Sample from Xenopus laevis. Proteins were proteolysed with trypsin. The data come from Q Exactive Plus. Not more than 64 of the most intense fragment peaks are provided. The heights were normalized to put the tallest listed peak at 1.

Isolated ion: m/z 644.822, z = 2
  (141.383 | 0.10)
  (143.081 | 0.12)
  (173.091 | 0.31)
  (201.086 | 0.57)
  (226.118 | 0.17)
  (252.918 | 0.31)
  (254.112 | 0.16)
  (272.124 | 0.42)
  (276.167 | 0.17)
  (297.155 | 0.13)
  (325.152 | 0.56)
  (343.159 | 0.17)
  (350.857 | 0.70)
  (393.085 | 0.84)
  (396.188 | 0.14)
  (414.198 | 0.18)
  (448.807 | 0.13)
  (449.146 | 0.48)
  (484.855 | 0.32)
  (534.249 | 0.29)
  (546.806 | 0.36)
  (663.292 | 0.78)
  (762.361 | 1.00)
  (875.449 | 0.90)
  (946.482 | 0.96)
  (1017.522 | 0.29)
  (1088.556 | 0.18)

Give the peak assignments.
* 276.167 = y2
* 534.249 = y4
* 663.292 = y5
* 762.361 = y6
* 875.449 = y7
* 946.482 = y8
* 1017.522 = y9
* 1088.556 = y10
* 201.086 = b2
* 272.124 = b3
* 343.159 = b4
* 414.198 = b5
* 254.112 = b3-H2O
* 325.152 = b4-H2O
* 396.188 = b5-H2O
* 173.091 = a2
* 143.081 = internal-AA

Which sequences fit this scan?
EAAAALVEEETR [almost certain]

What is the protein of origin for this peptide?
Pre-mRNA-splicing factor SPF27 (bcas2.L, Q5HZR0), residues 30 to 41.

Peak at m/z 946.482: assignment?
m/z 946.482 = y8; the last 8 residues (ALVEEETR), charge 1+.